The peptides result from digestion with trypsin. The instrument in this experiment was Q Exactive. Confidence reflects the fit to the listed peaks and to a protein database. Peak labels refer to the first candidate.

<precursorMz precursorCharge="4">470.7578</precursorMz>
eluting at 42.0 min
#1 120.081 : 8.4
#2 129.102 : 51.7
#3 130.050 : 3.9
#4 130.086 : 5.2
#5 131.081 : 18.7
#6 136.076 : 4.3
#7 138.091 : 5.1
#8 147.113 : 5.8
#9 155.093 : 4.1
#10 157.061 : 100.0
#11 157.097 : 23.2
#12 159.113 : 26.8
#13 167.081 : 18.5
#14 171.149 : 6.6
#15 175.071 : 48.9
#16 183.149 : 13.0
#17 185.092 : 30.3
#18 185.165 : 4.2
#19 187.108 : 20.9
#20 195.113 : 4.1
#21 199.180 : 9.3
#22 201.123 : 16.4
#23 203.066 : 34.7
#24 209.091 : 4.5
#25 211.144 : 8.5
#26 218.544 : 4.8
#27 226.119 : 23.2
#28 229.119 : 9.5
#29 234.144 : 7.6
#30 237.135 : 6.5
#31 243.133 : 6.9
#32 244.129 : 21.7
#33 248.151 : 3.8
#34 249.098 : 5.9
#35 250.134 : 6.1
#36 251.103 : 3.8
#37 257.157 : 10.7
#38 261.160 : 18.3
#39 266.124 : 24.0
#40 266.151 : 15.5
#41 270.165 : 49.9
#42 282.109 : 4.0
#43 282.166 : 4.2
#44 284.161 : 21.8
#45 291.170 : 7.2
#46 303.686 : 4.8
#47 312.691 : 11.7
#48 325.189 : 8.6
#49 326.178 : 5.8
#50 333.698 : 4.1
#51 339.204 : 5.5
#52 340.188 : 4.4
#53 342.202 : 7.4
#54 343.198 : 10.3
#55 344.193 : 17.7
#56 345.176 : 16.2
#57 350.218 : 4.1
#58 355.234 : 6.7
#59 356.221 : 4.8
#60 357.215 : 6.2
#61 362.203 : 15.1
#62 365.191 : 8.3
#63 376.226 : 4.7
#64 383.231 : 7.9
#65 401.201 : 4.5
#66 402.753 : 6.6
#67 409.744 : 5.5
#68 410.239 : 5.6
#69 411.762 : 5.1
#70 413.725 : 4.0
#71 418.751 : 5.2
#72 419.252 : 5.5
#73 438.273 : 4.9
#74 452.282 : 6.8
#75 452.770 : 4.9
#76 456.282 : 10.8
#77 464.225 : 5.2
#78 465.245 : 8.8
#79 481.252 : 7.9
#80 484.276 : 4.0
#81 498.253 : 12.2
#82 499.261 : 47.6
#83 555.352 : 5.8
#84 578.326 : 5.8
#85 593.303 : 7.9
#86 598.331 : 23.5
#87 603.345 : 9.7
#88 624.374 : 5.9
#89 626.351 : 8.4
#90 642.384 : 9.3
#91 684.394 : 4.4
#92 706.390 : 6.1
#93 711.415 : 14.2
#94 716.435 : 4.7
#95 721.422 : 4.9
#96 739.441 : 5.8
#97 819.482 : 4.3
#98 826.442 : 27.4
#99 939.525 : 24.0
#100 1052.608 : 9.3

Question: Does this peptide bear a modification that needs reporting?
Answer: No.

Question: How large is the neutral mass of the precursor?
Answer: 1879.002 Da, obtained as 4 × (m/z − 1.00728).

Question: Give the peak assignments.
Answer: 147.113 = y1 +K; 234.144 = y2 +S; 362.203 = y3 +Q; 499.261 = y4 +H; 250.134 = y4^2+; 598.331 = y5 +V; 711.415 = y6 +I; 826.442 = y7 +D; 413.725 = y7^2+; 939.525 = y8 +I; 1052.608 = y9 +I; 203.066 = b2 +SD; 129.102 = y1-18; 130.086 = y1-17; 344.193 = y3-18; 345.176 = y3-17; 481.252 = y4-18; 282.109 = b3-18; 175.071 = a2; 266.151 = int(PSV-18); 284.161 = int(PSV); 342.202 = int(IID); 343.198 = int(VDK); 350.218 = int(IVH); 357.215 = int(DKI); 365.191 = int(VHQ); 383.231 = int(PSVV); 401.201 = int(SVVD); 456.282 = int(VDKI); 465.245 = int(DIVH); 498.253 = int(PSVVD); 626.351 = int(PSVVDK)

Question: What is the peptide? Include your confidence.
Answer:
* SDPSVVDKIIDIVHQSK (99%)

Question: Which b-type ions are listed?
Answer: b2.

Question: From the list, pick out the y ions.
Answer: y1, y2, y3, y4, y5, y6, y7, y8 and y9.

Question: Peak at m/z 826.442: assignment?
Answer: Identity of m/z 826.442: y7 - the last 7 residues (DIVHQSK), charge 1+.

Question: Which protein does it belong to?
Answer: Acetyl-coenzyme A synthetase (AA0117_g8690, A0A177E181, Alternaria alternata), residues 653 to 669.